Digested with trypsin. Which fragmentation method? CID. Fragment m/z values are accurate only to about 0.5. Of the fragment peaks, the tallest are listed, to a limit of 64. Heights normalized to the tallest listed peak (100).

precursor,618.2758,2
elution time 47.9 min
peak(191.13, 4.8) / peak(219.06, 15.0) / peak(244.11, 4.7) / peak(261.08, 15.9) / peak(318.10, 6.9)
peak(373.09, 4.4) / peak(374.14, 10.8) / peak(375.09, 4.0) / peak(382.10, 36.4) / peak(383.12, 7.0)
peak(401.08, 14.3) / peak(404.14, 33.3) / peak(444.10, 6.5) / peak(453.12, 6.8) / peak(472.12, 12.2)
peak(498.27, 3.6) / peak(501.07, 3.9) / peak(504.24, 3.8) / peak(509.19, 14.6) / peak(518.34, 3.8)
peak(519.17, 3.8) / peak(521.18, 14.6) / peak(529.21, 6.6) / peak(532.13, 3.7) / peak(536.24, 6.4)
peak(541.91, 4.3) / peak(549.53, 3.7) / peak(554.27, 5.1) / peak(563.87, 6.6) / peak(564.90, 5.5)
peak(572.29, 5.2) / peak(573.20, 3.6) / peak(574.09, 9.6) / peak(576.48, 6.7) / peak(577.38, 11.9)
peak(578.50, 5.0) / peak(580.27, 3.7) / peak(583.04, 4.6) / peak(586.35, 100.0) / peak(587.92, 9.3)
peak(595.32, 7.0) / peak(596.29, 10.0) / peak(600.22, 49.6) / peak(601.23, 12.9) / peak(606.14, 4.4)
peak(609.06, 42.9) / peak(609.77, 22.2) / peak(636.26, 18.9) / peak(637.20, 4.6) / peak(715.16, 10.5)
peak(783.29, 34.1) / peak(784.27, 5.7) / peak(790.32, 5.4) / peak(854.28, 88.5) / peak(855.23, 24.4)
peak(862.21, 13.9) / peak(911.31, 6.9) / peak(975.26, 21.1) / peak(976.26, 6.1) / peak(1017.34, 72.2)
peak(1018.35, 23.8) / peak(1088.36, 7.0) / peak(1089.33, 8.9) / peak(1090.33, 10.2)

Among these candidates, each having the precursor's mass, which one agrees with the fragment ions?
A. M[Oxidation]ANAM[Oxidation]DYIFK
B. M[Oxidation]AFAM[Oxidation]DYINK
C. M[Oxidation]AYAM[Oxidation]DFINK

Candidate C, M[Oxidation]AYAM[Oxidation]DFINK. Matching the b and y ions to the spectrum gives 6 for A, 9 for B and 17 for C.

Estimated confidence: very strong
Annotation: {"261.08": "y2", "374.14": "y3", "521.18": "y4", "636.26": "y5", "783.29": "y6", "854.28": "y7", "1017.34": "y8", "509.19": "y8(2+)", "1088.36": "y9", "219.06": "b2", "382.10": "b3", "453.12": "b4", "600.22": "b5", "715.16": "b6", "862.21": "b7", "975.26": "b8", "1089.33": "b9", "244.11": "y2-17", "504.24": "y4-17", "191.13": "a2", "609.06": "precursor-18(2+)", "383.12": "b3 13C", "601.23": "b5 13C", "637.20": "y5 13C", "784.27": "y6 13C", "855.23": "y7 13C", "976.26": "b8 13C", "1018.35": "y8 13C"}